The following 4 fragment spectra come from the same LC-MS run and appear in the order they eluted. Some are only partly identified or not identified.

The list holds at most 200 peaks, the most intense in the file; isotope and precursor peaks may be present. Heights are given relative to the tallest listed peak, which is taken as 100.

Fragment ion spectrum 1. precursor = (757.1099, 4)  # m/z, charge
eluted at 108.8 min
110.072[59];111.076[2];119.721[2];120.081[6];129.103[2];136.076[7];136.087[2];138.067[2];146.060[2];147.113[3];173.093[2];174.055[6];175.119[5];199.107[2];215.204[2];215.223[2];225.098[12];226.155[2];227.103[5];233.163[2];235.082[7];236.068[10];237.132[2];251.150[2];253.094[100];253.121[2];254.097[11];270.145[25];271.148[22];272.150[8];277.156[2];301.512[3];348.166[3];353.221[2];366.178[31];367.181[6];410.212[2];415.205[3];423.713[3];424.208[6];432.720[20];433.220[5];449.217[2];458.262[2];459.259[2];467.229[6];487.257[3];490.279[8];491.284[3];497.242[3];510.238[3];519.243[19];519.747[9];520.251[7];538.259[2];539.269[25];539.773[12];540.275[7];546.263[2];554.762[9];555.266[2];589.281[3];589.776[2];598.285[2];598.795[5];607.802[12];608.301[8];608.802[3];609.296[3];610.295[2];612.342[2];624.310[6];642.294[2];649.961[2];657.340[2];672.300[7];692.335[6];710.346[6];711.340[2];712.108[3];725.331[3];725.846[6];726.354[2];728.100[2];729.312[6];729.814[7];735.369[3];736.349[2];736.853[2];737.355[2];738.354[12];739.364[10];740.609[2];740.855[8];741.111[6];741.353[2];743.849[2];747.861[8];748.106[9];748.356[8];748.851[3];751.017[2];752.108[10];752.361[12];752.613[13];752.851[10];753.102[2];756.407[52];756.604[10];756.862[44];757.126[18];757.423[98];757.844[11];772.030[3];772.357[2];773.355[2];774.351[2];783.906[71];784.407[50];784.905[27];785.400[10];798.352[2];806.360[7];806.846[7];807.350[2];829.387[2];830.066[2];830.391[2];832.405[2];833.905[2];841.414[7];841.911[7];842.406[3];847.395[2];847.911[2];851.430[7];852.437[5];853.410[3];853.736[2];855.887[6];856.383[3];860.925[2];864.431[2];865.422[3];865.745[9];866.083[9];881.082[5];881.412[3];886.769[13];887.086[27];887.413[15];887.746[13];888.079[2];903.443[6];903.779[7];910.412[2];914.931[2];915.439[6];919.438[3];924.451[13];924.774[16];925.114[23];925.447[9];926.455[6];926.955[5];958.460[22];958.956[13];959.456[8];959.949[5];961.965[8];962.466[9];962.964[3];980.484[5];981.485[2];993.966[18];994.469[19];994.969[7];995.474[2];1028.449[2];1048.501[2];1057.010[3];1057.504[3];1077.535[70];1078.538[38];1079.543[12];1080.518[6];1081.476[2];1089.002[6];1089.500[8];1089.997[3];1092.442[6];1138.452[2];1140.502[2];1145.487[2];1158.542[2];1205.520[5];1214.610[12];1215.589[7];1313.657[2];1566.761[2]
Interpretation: DHLTAATHWASMDPGVVHPELNGAAYSR + a sodium ion in place of a proton (+21.982 Da) (site open) (prob. 90%)
Assignments: imm H (110.07) | imm H M+1 (111.08) | imm Y (136.08) | internal TA (173.09) | y1 (175.12) | internal PE-CO (199.11) | a2 (225.10) | internal PE (227.10) | b2-H2O (235.08) | internal HL (251.15) | b2 (253.09) | b2 M+1 (254.10) | b3-H2O (348.17) | internal PGVV (353.22) | b3 (366.18) | b3 M+1 (367.18) | b8-H2O(2+) (415.21) | b8(2+) (424.21) | b4-H2O (449.22) | b4 (467.23) | internal PGVVH (490.28) | internal PGVVH M+1 (491.28) | b5 (538.26) | y10(2+) (539.27) | y10(2+) M+1 (539.77) | y10(2+) M+2 (540.28) | y11-H2O(2+) (598.80) | y11(2+) (607.80) | y11(2+) M+1 (608.30) | y11(2+) M+2 (608.80) | b6 (609.30) | b6 M+1 (610.30) | y6 (624.31) | y12(2+) (657.34) | b7-H2O (692.34) | b7 (710.35) | y14(2+) (735.37) | y7 (738.35) | y7 M+1 (739.36) | precursor-H2O(4+) (752.61) | precursor-NH3(4+) (752.85) | precursor-NH3(4+) M+1 (753.10) | y15(2+) (783.91) | y15(2+) M+1 (784.41) | y15(2+) M+2 (784.91) | b15-H2O(2+) (798.35) | y22(3+) (806.36) | b8-H2O (829.39) | y23(3+) (830.07) | b8-H2O M+1 (830.39) | b8 (847.40) | y8 (851.43) | y8 M+1 (852.44) | y9 (980.48) | y9 M+1 (981.49) | y10 (1077.54) | y10 M+1 (1078.54) | y10 M+2 (1079.54) | y20-NH3(2+) (1081.48) | y21(2+) (1158.54) | y11 (1214.61) | y12 (1313.66)

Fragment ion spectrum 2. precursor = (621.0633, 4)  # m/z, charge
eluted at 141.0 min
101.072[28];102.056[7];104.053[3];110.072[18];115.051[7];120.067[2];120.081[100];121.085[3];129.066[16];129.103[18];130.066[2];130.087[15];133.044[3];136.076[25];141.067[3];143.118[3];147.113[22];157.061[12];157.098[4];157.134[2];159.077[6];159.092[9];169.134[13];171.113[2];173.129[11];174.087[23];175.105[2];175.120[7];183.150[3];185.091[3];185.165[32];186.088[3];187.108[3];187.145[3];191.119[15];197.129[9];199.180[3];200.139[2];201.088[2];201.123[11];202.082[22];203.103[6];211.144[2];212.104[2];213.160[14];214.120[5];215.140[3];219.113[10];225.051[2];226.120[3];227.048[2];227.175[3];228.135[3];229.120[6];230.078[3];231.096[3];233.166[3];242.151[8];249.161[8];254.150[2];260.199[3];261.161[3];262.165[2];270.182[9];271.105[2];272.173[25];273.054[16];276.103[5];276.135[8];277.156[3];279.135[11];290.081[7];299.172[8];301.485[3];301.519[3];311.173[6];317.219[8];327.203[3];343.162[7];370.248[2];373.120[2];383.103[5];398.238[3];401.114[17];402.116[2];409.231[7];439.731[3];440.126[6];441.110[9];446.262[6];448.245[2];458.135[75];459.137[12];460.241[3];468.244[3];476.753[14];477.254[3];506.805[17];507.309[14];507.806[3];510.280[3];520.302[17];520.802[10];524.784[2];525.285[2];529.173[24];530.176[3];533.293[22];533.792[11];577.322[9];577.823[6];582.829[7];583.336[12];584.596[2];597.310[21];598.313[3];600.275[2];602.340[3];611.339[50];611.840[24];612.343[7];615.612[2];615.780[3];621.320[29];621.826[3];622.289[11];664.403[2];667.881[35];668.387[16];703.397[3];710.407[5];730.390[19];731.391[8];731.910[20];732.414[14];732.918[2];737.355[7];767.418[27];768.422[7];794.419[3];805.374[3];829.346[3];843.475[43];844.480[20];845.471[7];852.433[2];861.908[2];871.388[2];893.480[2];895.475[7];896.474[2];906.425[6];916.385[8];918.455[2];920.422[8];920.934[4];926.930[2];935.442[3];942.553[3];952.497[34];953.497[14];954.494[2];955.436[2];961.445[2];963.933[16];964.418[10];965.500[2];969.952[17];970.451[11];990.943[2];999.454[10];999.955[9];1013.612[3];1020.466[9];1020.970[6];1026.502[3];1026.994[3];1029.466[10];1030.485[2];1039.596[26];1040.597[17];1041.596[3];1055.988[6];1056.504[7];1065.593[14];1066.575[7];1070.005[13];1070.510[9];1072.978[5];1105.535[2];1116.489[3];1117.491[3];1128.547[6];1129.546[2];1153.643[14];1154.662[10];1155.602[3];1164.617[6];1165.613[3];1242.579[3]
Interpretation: NSSAEYHVNNLVNPVLFHEGLK (prob. 90%)
Assignments: imm E (102.06) | imm H (110.07) | imm F (120.08) | imm F M+1 (121.09) | y1-H2O (129.10) | y1-NH3 (130.09) | imm Y (136.08) | y1 (147.11) | a2 (174.09) | b2 (202.08) | y2 (260.20) | b3-H2O (271.11) | internal VNP (311.17) | y3 (317.22) | internal NLV (327.20) | y4 (446.26) | y9(2+) (520.30) | y9(2+) M+1 (520.80) | y10(2+) (577.32) | y10(2+) M+1 (577.82) | y6 (730.39) | y6 M+1 (731.39) | y13-NH3(2+) (731.91) | y13-NH3(2+) M+1 (732.41) | y13-NH3(2+) M+2 (732.92) | y7 (843.48) | y7 M+1 (844.48) | y9 (1039.60) | y9 M+1 (1040.60) | y9 M+2 (1041.60) | y10 (1153.64)

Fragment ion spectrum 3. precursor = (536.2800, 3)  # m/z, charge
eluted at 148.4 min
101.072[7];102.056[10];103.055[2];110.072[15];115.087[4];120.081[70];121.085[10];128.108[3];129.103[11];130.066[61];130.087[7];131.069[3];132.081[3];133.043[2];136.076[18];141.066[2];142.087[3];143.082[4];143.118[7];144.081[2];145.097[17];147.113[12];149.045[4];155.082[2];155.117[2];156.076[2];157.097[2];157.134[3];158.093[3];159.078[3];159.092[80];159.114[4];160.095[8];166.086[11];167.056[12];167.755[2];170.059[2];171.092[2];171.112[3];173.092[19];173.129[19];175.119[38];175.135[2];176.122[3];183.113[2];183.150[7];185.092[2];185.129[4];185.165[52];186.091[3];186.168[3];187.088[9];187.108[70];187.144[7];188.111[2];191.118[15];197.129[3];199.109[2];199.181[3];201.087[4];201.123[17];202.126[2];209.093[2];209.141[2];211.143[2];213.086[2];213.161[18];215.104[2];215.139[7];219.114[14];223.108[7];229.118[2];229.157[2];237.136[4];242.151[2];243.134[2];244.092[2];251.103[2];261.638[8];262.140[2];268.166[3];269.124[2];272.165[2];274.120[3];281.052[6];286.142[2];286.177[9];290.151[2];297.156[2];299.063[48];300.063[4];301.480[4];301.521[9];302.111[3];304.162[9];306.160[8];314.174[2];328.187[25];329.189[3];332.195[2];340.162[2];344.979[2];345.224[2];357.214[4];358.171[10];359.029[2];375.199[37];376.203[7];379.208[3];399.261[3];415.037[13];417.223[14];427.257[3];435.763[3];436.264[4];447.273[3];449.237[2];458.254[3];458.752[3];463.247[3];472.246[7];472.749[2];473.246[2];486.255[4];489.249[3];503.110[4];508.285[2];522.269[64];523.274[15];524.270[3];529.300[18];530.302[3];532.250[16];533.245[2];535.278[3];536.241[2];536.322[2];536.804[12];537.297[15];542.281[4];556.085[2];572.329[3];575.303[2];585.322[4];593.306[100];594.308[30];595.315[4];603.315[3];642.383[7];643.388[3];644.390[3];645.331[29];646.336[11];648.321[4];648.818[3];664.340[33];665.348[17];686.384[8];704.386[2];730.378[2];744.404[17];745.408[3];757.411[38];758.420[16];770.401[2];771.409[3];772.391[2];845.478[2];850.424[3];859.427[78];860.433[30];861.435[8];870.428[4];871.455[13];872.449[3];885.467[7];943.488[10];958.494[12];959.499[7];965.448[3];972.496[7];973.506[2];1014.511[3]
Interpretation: TAVK[Carboxymethyl]AIDWAAFAER (prob. 70%) or other (prob. 30%)
Assignments: imm E (102.06) | internal AA-CO (115.09) | imm F (120.08) | imm F M+1 (121.09) | internal AA (143.08) | internal AV-CO (143.12) | a2 (145.10) | b2-H2O (155.08) | internal AI-CO (157.13) | y1-NH3 (158.09) | imm W (159.09) | imm W M+1 (160.10) | internal AV (171.11) | b2 (173.09) | y1 (175.12) | y1 M+1 (176.12) | internal AI (185.13) | internal AF-CO (191.12) | internal AE (201.09) | internal ID-CO (201.12) | internal ID-CO M+1 (202.13) | internal AF (219.11) | internal ID (229.12) | y4(2+) (261.64) | y4(2+) M+1 (262.14) | internal DW-CO (274.12) | internal VK[Carboxymethyl] (286.18) | internal AAF (290.15) | y5(2+) (297.16) | internal DW (302.11) | y2 (304.16) | internal AVK[Carboxymethyl] (357.21) | y3-NH3 (358.17) | y3 (375.20) | y3 M+1 (376.20) | b7(2+) (379.21) | b8-H2O(2+) (463.25) | b8(2+) (472.25) | b8(2+) M+1 (472.75) | b8(2+) M+2 (473.25) | internal K[Carboxymethyl]AID (486.26) | y4 (522.27) | y4 M+1 (523.27) | b5 (529.30) | b5 M+1 (530.30) | y5 (593.31) | y5 M+1 (594.31) | y5 M+2 (595.32) | b6 (642.38) | b6 M+1 (643.39) | y6 (664.34) | y6 M+1 (665.35) | b7 (757.41) | b7 M+1 (758.42) | y7 (850.42) | b8 (943.49) | y8 (965.45)

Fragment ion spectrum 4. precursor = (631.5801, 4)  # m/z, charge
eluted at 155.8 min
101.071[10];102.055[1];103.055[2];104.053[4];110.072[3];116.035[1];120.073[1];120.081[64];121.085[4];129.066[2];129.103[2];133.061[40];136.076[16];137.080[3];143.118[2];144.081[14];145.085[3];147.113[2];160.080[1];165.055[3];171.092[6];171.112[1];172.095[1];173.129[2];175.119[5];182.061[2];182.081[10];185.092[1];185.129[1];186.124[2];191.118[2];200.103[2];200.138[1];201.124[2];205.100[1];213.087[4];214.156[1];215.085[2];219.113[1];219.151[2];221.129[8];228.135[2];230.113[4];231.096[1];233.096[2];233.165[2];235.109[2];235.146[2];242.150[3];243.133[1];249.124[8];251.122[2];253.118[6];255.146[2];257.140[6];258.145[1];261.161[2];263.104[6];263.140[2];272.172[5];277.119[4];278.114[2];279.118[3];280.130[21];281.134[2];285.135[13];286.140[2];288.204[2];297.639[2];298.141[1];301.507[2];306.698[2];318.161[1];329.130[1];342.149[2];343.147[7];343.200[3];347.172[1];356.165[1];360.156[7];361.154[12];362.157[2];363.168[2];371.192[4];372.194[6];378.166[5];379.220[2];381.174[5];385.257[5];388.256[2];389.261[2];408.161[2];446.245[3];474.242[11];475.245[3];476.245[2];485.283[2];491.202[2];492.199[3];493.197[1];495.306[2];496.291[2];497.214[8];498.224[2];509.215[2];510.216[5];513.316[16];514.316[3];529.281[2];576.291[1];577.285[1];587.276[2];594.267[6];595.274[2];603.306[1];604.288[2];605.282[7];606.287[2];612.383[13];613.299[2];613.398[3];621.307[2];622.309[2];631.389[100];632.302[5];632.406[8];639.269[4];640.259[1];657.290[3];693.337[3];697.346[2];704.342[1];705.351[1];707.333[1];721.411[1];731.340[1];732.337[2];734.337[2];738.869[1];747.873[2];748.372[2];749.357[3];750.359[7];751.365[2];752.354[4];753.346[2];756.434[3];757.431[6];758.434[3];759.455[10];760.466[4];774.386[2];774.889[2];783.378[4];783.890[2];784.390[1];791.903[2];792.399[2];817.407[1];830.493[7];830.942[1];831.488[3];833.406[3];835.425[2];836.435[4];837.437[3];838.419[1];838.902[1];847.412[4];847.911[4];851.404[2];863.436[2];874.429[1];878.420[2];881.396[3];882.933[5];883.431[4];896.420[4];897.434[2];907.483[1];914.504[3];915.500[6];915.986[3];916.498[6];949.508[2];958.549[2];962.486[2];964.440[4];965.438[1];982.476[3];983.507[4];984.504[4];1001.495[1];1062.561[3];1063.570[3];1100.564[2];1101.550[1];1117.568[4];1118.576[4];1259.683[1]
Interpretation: HFPDPVGLSEK[Carbamidomethyl]ETAQAFVQLPR (prob. 60%) or HFPDPVGLSE[Carbamidomethyl]KETAQAFVQLPR (prob. 5%) or HFPDPVGLSEKE[Carbamidomethyl]TAQAFVQLPR (prob. 5%) or other (prob. 30%)
Assignments under the best match: imm Q (101.07) | imm E (102.06) | imm H (110.07) | imm F (120.08) | imm F M+1 (121.09) | y1 (175.12) | y2-NH3 (255.15) | a2 (257.14) | internal GLS (258.15) | y2 (272.17) | b2 (285.14) | b2 M+1 (286.14) | b5(2+) (297.64) | b5(2+) M+1 (298.14) | y5(2+) (306.70) | b6(2+) (347.17) | internal FPD (360.16) | y3 (385.26) | y4-H2O (495.31) | y4-NH3 (496.29) | b4 (497.21) | y4 (513.32) | y4 M+1 (514.32) | b5 (594.27) | b5 M+1 (595.27) | y5 (612.38) | b6 (693.34) | b12(2+) (697.35) | b13-H2O(2+) (738.87) | b13(2+) (747.87) | b13(2+) M+1 (748.37) | b7 (750.36) | b7 M+1 (751.37) | y6 (759.46) | y6 M+1 (760.47) | b14-H2O(2+) (774.39) | b14-H2O(2+) M+1 (774.89) | b14(2+) (783.38) | y7 (830.49) | y14(2+) (830.94) | b15-H2O(2+) (838.42) | b15-NH3(2+) (838.90) | b15(2+) (847.41) | b15(2+) M+1 (847.91) | b8 (863.44) | b16-NH3(2+) (874.43) | b16(2+) (882.93) | b16(2+) M+1 (883.43) | y16-NH3(2+) (907.48) | y16(2+) (915.99) | y8 (958.55) | y19-H2O(2+) (1062.56) | b20-H2O(2+) (1117.57) | y11 (1259.68)

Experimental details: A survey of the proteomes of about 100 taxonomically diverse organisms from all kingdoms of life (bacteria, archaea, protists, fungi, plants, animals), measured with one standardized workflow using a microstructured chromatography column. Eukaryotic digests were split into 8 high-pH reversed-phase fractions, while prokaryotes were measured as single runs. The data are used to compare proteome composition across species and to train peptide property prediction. Sample conditions: organism: Gallus gallus; fraction: high-pH fraction 7. The proteins underwent trypsin digestion. Instrument: Q Exactive; fragmentation: HCD.